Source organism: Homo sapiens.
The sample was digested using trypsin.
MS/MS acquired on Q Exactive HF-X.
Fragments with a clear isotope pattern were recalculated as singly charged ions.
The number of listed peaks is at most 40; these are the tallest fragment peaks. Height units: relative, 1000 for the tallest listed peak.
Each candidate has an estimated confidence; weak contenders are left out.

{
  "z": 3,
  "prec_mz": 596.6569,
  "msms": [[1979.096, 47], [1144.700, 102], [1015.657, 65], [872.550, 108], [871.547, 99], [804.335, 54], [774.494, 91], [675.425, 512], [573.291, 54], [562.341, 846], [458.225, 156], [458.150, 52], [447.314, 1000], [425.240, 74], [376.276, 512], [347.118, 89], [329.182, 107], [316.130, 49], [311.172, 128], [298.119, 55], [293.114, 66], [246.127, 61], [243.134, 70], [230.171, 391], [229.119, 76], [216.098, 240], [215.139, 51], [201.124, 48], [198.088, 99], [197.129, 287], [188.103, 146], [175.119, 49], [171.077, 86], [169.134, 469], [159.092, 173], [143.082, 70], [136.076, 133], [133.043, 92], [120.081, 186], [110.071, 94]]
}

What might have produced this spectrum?
NTLEWC[Carbamidomethyl]LPVIDAK[TMT6plex] (almost certain)

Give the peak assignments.
447.314 (y2), 562.341 (y3), 376.276 (y1), 675.425 (y4), 169.134 (int. PV-28), 230.171 (whole tag), 197.129 (int. PV), 216.098 (b2), 159.092 (Imm-W), 458.225 (b4), 188.103 (a2), 311.172 (b3-18), 872.550 (y6 M+1), 329.182 (b3), 871.547 (y6), 198.088 (b2-18), 133.043 (Imm-C(cam)), 774.494 (y5), 347.118 (int. WC[Carbamidomethyl]), 229.119 (int. ID), 425.240 (int. PVID), 243.134 (int. LE), 298.119 (int. EW-18), 804.335 (b6), 215.139 (int. TL), 316.130 (int. EW), 201.124 (int. ID-28)

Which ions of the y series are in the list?
y1, y2, y3, y4, y5 and y6.

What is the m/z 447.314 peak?
Peak m/z 447.314 -> y2: the last 2 residues (AK), charge 1+.

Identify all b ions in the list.
b2, b3, b4 and b6.